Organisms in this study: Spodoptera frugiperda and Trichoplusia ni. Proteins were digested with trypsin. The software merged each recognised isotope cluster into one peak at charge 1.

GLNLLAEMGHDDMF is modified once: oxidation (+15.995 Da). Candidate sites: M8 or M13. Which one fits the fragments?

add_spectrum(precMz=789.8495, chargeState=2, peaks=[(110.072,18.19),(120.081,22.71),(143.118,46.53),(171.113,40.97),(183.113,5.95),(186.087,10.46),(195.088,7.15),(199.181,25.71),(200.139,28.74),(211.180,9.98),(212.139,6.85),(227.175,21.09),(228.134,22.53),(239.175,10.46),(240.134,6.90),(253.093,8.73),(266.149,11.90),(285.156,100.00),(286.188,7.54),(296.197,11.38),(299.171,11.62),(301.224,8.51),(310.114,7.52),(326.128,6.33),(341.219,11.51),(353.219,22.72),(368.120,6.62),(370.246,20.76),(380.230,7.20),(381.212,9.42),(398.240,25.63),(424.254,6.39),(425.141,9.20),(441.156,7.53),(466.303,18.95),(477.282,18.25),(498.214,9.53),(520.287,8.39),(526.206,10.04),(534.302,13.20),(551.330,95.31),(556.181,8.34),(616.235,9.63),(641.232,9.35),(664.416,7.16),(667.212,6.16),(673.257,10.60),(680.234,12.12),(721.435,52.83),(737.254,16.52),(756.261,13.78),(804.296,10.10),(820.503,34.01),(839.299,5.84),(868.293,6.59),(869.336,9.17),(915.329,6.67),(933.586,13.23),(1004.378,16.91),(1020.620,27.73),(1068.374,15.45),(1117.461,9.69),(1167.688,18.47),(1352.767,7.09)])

y5 at 680.234 and y6 at 737.254 can be matched with the modification on M13, but not with it on M8. Result: site M13, GLNLLAEMGHDDM[Oxidation]F.

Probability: 99%
Explained peaks:
ion	m/z
H immonium	110.072
F immonium	120.081
a2	143.118
b2	171.113
b3	285.156
internal GHD	310.114
internal MGH	326.128
internal LNL	341.219
internal HDD	368.120
a4	370.246
b4-H2O	380.230
b4-NH3	381.212
b4	398.240
internal GHDD	425.141
internal MGHD	441.156
y5-CH4SO	616.235
y6-CH4SO	673.257
y5	680.234
y6	737.254
y7-CH4SO	804.296
y7	868.293
y9-CH4SO	1004.378
y9	1068.374
y10-CH4SO	1117.461